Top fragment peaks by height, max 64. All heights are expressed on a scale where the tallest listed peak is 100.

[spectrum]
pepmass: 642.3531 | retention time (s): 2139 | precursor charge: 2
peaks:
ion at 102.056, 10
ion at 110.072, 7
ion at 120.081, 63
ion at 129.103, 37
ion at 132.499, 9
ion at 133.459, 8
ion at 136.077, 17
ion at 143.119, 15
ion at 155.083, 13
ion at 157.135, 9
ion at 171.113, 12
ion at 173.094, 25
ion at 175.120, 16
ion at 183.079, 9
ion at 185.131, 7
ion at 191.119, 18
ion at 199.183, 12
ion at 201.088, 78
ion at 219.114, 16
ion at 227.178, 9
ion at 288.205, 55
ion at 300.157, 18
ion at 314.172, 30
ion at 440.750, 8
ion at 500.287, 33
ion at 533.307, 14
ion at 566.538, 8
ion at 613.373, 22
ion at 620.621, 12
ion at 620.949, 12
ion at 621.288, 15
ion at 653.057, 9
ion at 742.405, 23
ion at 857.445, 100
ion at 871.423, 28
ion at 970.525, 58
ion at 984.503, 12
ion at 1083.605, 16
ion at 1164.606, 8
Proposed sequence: EALIDEIPDIR
Estimated confidence: confident
Molecular formula: C56H94N14O20; Theoretical neutral mass: 1282.6769 Da; Intensity explained: 60%; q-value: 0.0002; Protein: PBS lyase (C3Y92_05185, A0A4P6HI03); Residues: 487-497; Precursor neutral mass: 1282.692 Da
Explained peaks:
* 857.445 = y7
* 201.088 = b2
* 970.525 = y8
* 288.205 = y2
* 500.287 = y4
* 314.172 = b3
* 173.094 = a2
* 742.405 = y6
* 613.373 = y5
* 1083.605 = y9
* 175.120 = y1
* 533.307 = y9-18^2
* 199.183 = int. LI-28
* 102.056 = a1
* 227.178 = int. LI
* 157.135 = int. AL-28
* 183.079 = b2-18
* 185.131 = int. AL

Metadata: Recorded for this sample: material: cells; genotype: wild type; treatment: electron donor: methanol; dose: 20 mM; medium: sulfate basal medium with cobalt and vitamin B12; time: mid-exponential phase. Proteins were subjected to digestion with trypsin. For these measurements the instrument was Orbitrap Exploris 480 and fragmentation was done by HCD.